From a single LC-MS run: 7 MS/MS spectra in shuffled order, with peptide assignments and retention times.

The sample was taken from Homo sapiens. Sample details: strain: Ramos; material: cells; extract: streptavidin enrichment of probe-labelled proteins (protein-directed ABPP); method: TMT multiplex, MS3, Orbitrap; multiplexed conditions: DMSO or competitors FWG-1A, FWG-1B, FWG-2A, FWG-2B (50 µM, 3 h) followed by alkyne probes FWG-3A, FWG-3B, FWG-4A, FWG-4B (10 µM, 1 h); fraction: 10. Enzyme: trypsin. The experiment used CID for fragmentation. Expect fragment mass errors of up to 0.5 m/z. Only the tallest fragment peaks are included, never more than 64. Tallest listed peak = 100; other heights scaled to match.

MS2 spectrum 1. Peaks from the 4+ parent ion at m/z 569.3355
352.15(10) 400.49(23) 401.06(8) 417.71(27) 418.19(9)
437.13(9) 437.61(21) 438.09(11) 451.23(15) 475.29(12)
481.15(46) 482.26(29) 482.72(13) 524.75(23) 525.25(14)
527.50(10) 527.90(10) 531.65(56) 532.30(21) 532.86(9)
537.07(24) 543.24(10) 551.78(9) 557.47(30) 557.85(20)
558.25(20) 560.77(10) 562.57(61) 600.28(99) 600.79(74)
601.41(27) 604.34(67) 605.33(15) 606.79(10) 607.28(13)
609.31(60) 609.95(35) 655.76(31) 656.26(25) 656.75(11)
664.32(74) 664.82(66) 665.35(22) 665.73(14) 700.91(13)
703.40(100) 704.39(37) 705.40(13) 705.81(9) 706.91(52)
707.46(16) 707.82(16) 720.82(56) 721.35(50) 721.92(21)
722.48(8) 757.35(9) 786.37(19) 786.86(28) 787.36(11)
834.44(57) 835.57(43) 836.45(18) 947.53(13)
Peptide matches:
#1 (tmtpro)-AVEVMIQHVENLK(tmtpro)R | confident, 99%
Fragment assignments: {"y4++ or b5++": 417.71, "b2+": 475.29, "y9+++": 481.15, "y7++": 600.28, "b3+": 604.34, "b3+ iso1": 605.33, "b8++": 606.79, "y8++": 664.32, "b4+": 703.40, "b4+ iso1": 704.39, "b10++ or y9++": 720.82, "y10++": 786.37, "b6+": 947.53}
RT (min): 92.5

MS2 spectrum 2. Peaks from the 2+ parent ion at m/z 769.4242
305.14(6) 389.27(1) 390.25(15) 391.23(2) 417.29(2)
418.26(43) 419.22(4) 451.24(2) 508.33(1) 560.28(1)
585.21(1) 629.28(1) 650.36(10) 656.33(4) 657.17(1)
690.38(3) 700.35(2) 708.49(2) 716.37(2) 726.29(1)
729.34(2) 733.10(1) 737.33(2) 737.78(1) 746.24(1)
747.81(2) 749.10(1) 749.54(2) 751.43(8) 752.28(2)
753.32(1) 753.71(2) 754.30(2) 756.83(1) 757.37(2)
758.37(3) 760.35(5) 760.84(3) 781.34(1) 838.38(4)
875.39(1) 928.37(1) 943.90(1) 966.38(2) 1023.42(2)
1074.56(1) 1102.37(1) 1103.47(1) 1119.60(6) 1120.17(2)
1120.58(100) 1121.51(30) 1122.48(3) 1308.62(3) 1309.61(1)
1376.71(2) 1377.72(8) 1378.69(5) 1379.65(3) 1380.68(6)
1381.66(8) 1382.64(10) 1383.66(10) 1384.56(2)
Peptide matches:
#1 (tmtpro)-LPGGAGPASGFFR | confident, 99%
Fragment assignments: {"y2-NH3+": 305.14, "a1+": 390.25, "b1+": 418.26, "b1+ iso1": 419.22, "y3-H2O+": 451.24, "b5+": 700.35, "a6+": 729.34, "b6+": 757.37, "precursor-H2O++": 760.35, "y8+": 838.38, "y12+": 1120.58, "y12+ iso1": 1121.51}
RT (min): 82.5

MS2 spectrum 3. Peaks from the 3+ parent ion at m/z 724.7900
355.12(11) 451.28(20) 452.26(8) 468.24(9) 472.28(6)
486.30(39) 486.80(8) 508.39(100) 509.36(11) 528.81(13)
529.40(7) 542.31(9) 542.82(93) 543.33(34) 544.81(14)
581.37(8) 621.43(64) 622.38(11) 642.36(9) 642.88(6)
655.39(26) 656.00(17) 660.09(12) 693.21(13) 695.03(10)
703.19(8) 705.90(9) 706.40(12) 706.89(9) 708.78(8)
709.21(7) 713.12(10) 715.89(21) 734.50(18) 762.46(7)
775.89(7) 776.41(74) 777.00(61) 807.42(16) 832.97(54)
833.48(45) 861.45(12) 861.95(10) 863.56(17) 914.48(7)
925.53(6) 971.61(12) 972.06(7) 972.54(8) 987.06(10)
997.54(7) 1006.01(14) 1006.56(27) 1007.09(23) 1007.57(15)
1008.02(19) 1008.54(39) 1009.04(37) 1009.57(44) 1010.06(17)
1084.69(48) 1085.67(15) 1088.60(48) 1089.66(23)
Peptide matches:
#1 (tmtpro)-K(tmtpro)AYLPQELLGK(tmtpro) | confident, 99%
Fragment assignments: {"y1+": 451.28, "b3++": 486.30, "y2+": 508.39, "y2+ iso1": 509.36, "b4++": 542.82, "y7++": 544.81, "y3+": 621.43, "y3+ iso1": 622.38, "b6++": 655.39, "y4+": 734.50, "b8++": 776.41, "b9++": 832.97, "b10++": 861.45, "y5+": 863.56, "b3+": 971.61, "b4+": 1084.69, "b4+ iso1": 1085.67, "y7+": 1088.60, "y7+ iso1": 1089.66}
RT (min): 84.9

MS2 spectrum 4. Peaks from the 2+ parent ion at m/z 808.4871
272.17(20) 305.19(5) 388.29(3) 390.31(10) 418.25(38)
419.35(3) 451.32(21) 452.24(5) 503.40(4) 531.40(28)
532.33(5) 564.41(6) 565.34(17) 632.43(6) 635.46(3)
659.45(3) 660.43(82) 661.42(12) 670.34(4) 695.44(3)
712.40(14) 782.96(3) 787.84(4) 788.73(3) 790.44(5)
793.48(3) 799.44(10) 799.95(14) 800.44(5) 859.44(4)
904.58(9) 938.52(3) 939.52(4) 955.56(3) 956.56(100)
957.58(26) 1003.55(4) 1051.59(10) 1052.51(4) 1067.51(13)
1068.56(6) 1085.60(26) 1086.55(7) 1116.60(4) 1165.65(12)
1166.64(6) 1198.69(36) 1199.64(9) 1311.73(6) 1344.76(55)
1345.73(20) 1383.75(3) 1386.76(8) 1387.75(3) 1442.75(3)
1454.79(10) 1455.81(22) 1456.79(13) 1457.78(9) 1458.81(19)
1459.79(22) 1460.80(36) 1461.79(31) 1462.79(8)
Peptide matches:
#1 (tmtpro)-LIEPFFNK(tmtpro) | confident, 99%
Fragment assignments: {"a1+": 390.31, "b1+": 418.25, "b1+ iso1": 419.35, "y1+": 451.32, "y1+ iso1": 452.24, "a2+": 503.40, "b2+": 531.40, "b2+ iso1": 532.33, "y2+": 565.34, "a3+": 632.43, "b3+": 660.43, "b3+ iso1": 661.42, "y3-NH3+": 695.44, "y3+": 712.40, "precursor-H2O++": 799.44, "y4+": 859.44, "b5+": 904.58, "y5-H2O+": 938.52, "y5-NH3+": 939.52, "y5+": 956.56, "y5+ iso1": 957.58, "b6+": 1051.59, "b6+ iso1": 1052.51, "y6-H2O+": 1067.51, "y6+": 1085.60, "y6+ iso1": 1086.55, "b7+": 1165.65, "b7+ iso1": 1166.64, "y7+": 1198.69, "y7+ iso1": 1199.64}
RT (min): 106.9

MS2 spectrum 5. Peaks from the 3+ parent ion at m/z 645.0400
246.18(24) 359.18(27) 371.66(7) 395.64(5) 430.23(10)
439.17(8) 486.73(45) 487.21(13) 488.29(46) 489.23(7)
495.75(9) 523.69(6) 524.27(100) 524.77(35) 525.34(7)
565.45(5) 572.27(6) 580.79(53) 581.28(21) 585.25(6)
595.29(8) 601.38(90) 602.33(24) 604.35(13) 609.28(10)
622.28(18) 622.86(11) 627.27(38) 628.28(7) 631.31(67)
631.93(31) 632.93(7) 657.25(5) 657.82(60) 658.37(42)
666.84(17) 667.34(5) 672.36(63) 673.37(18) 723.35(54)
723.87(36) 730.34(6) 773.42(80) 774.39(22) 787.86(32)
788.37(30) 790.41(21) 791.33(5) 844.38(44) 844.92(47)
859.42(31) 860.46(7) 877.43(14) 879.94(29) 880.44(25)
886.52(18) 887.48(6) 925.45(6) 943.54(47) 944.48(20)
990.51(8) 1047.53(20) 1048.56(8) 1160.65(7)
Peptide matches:
#1 (tmtpro)-ADIWSLGITAIELAR | confident, 99%
Fragment assignments: {"y2+": 246.18, "y3+": 359.18, "b5++": 439.17, "y4+": 488.29, "y4+ iso1": 489.23, "b6++": 495.75, "b7++": 524.27, "b8++": 580.79, "y5+": 601.38, "y5+ iso1": 602.33, "b3+": 604.35, "b9-H2O++": 622.28, "b9++": 631.31, "b10-H2O++": 657.82, "b10++": 666.84, "y6+": 672.36, "y6+ iso1": 673.37, "b11++": 723.35, "y7+": 773.42, "y7+ iso1": 774.39, "b12++": 787.86, "b4+": 790.41, "b4+ iso1": 791.33, "b13++": 844.92, "b5-H2O+": 859.42, "b5-H2O+ iso1": 860.46, "b5+": 877.43, "b14++": 879.94, "y8+": 886.52, "y8+ iso1": 887.48, "y9-H2O+": 925.45, "y9+": 943.54, "y9+ iso1": 944.48, "b6+": 990.51, "b7+": 1047.53, "b7+ iso1": 1048.56, "b8+": 1160.65}
RT (min): 166.2

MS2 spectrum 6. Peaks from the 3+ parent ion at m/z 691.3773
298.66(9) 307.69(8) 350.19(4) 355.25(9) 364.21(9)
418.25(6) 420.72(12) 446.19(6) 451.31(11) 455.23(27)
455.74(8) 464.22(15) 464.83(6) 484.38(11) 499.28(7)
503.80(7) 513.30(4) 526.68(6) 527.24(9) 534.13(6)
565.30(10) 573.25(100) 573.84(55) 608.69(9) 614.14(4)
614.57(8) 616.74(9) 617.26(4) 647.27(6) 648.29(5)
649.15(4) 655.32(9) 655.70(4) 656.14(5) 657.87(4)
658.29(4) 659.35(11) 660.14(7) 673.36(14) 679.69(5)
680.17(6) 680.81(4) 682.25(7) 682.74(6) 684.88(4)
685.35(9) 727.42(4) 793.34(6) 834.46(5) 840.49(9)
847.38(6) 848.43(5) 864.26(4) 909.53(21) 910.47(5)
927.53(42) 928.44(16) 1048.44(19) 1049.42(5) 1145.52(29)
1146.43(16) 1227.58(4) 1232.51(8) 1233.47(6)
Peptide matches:
#1 (tmtpro)-AHTLLSPPSANNATFAR | confident, 99%
Fragment assignments: {"b3++": 307.69, "b4++": 364.21, "b5++": 420.72, "b6++": 464.22, "b2+": 513.30, "y5+": 565.30, "y11++": 573.25, "y12++": 616.74, "y13++": 673.36, "precursor-H2O+++": 685.35, "b4+": 727.42, "y7+": 793.34, "b5+ or b14++": 840.49, "y8-NH3+": 847.38, "b6-H2O+": 909.53, "b6-H2O+ iso1": 910.47, "b6+": 927.53, "b6+ iso1": 928.44, "y10+": 1048.44, "y10+ iso1": 1049.42, "y11+": 1145.52, "y11+ iso1": 1146.43, "y12+": 1232.51, "y12+ iso1": 1233.47}
RT (min): 47.7

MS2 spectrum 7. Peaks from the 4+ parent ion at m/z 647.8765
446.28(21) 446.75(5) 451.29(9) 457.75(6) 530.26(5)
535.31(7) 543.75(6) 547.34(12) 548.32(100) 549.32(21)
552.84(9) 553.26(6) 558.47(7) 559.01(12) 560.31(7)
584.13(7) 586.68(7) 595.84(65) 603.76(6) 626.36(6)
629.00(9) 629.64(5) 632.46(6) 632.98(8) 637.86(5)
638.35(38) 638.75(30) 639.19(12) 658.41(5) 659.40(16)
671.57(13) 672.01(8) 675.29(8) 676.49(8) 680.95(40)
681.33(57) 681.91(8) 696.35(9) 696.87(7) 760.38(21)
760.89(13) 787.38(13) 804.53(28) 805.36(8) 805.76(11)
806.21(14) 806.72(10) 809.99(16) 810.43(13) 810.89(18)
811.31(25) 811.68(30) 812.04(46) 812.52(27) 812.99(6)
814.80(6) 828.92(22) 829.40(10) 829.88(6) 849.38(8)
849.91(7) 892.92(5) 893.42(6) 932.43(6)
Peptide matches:
#1 (tmtpro)-GPK(tmtpro)PAFGQQHQQQPK(tmtpro) | confident, 99%
Fragment assignments: {"b3++": 446.28, "y1+": 451.29, "y2+": 548.32, "y2+ iso1": 549.32, "b11+++": 595.84, "b12+++": 638.35, "y3-NH3+": 659.40, "b13+++": 681.33, "b8++": 696.35, "b9++": 760.38, "y4+": 804.53, "y4+ iso1": 805.36, "b10++": 828.92, "y12++": 849.38, "y5+": 932.43}
RT (min): 24.3